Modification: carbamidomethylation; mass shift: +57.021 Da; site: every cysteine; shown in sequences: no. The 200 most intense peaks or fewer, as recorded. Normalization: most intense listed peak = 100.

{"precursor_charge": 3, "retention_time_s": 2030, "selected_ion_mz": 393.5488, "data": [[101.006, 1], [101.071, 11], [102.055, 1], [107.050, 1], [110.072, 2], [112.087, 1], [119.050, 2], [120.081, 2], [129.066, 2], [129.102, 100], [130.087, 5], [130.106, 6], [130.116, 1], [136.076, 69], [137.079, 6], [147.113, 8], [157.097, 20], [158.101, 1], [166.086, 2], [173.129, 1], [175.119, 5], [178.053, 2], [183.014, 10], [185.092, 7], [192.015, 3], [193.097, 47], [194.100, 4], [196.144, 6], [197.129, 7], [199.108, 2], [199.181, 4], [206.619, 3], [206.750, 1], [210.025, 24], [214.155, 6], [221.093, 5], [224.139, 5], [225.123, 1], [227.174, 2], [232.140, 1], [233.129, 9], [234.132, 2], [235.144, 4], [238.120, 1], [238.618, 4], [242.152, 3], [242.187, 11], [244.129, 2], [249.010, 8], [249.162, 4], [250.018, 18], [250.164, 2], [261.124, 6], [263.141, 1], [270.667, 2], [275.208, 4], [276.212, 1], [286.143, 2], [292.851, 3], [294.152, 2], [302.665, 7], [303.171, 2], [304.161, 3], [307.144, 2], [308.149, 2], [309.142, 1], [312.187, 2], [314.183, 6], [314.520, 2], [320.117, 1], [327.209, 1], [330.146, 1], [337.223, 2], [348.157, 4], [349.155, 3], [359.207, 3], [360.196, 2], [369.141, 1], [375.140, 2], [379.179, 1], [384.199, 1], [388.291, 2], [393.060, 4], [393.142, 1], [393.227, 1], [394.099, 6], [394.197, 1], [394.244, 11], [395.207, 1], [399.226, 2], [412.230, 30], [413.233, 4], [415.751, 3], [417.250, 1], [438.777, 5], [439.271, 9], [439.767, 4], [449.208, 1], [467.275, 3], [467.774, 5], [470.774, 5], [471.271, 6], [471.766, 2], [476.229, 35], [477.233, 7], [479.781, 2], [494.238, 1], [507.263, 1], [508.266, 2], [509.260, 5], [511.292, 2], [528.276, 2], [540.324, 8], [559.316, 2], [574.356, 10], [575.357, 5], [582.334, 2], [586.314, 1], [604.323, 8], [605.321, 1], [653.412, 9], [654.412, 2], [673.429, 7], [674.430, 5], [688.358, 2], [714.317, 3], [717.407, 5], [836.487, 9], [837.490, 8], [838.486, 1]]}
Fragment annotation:
136.076,immonium Y
193.097,a(2)
476.229,y(4)
412.230,y(4)-CH4SO
101.071,immonium Q
653.412,y(6)-CH4SO
540.324,y(5)-CH4SO
604.323,y(5)
302.665,y(5)++
477.233,y(4) 13C
471.271,y(8)-NH3++
137.079,immonium Y 13C
175.119,y(1)
221.093,b(2)
717.407,y(6)
413.233,y(4)-CH4SO 13C
238.618,y(4)++
194.100,a(2) 13C
206.619,y(4)-CH4SO++
359.207,y(6)++
415.751,y(7)++
349.155,b(3)
654.412,y(6)-CH4SO 13C
270.667,y(5)-CH4SO++
294.152,y(5)-NH3++
479.781,y(8)++
605.321,y(5) 13C
232.140,y(2)
379.179,y(3)
327.209,y(6)-CH4SO++
112.087,immonium R-NH3
Likeliest peptide: GYQLLKPM[Oxidation]GR [0.99]
Mods: oxidation on M8; Elemental formula: C52H87N15O14S; Theoretical neutral mass: 1177.6278 Da; Precursor error: -2.7 ppm; Matched intensity: 38%; Bond coverage: 8 of 9; Precursor neutral mass: 1177.625 Da; Stretches of unproven order: G1-Y2

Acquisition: enzyme=trypsin. The fragmentation method was HCD, and the measurements were made on Q Exactive.